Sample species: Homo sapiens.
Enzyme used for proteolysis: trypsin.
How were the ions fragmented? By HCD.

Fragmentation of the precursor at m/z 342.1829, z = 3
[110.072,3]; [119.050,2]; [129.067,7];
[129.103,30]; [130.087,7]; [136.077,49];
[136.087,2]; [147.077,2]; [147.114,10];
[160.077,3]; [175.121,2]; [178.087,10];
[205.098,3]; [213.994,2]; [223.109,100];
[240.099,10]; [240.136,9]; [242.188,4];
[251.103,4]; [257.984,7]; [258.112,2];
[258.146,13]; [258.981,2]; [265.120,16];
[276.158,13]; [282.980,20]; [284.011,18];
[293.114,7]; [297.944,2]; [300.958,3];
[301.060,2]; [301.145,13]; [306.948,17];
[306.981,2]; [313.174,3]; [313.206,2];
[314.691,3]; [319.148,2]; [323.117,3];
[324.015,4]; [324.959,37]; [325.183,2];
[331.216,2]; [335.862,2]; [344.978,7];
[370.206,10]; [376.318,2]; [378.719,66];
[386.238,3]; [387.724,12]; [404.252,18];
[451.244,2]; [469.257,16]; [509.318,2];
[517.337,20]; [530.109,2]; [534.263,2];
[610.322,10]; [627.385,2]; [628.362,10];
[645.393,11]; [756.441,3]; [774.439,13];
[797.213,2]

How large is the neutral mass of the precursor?
Multiplying (m/z − 1.00728) by 3 gives a neutral mass of 1023.527 Da.

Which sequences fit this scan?
SYEQLKEK (99%)

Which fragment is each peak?
y(1)-H2O = 129.103, y(1)-NH3 = 130.087, imm Y = 136.077, y(1) = 147.114, a(2) = 223.109, internal EQ-H2O = 240.099, internal LK = 242.188, b(2) = 251.103, internal EQ = 258.112, y(2)-H2O = 258.146, internal YE-CO = 265.120, y(2) = 276.158, internal YE = 293.114, y(7)+++ = 313.174, y(5)-NH3++ = 314.691, y(6)-H2O++ = 378.719, y(3)-H2O = 386.238, y(6)++ = 387.724, y(3) = 404.252, y(7)++ = 469.257, y(4) = 517.337, y(5)-H2O = 627.385, y(5)-NH3 = 628.362, y(5) = 645.393, y(6)-H2O = 756.441, y(6) = 774.439